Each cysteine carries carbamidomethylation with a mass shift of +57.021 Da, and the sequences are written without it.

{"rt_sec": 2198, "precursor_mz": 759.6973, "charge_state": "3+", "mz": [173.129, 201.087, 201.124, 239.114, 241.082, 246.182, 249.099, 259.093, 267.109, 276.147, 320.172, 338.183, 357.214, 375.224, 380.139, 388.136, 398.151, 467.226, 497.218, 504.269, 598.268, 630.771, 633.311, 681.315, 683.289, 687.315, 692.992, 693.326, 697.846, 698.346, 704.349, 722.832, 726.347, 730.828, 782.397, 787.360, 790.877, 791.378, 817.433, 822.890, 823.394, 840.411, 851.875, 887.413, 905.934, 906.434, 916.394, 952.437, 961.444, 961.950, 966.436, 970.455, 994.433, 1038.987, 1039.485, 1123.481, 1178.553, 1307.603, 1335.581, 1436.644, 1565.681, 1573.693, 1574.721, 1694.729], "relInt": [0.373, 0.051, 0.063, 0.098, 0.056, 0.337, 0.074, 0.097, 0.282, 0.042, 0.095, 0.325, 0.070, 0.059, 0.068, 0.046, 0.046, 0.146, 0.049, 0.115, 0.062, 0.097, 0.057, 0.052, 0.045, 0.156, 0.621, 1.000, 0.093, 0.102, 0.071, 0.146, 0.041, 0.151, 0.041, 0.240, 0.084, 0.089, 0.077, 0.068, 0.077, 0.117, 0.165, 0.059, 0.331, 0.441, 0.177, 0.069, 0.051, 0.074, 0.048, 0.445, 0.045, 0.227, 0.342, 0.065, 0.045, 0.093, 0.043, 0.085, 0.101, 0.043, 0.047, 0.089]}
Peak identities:
246.18  y2+ +VK
375.22  y3+ +E
504.27  y4+ +E
633.31  y5+ +E
704.35  y6+ +A
817.43  y7+ +L
697.85  y11++
790.88  y13++ +AD
840.41  y14++ +V
905.93  y15++ +M
970.46  y16++ +E
1038.99  y17++ +H
692.99  y17+++
201.12  b2+ +TV
338.18  b3+ +H
467.23  b4+ +E
598.27  b5+ +M
730.83  b12++
822.89  b14++ +LA
887.41  b15++ +E
357.21  y3-H2O+
687.32  y6-NH3+
961.44  y16-H2O++
320.17  b3-H2O+
173.13  a2+
201.09  internal AE
239.11  internal HE-CO
241.08  internal EE-H2O
249.10  internal HE-H2O
259.09  internal EE
267.11  internal HE
380.14  internal HEM-H2O
388.14  internal EEE
398.15  internal HEM
497.22  internal VHEM
693.33  y17+++ isotope
698.35  y11++ isotope
791.38  y13++ isotope
823.39  b14++ isotope
906.43  y15++ isotope
961.95  y16-H2O++ isotope
1039.49  y17++ isotope
Best hit: TVHEMVADREYELAEEEVK
Certainty: 99%
Formula: C97H153N25O36S
Theoretical neutral mass: 2276.0631 Da
Bond coverage: 12 of 18
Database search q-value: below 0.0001
Protein: DNA-directed RNA polymerases I, II, and III subunit RPABC1 (FUG_LOCUS462798, A0A2H3G3N8)
Position in protein: 24-42
Taxon: Gibberella zeae
Neutral mass: 2276.070 Da
Order not shown by the fragments: T1-V2, A7-D8, R9-E12, V18-K19

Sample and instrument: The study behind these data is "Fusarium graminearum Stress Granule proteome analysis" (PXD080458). The sample analysed here came from Fusarium graminearum. Experimental condition: extract: stress granule-enriched fraction. Proteins were digested with trypsin. What were the spectra measured on? Q Exactive.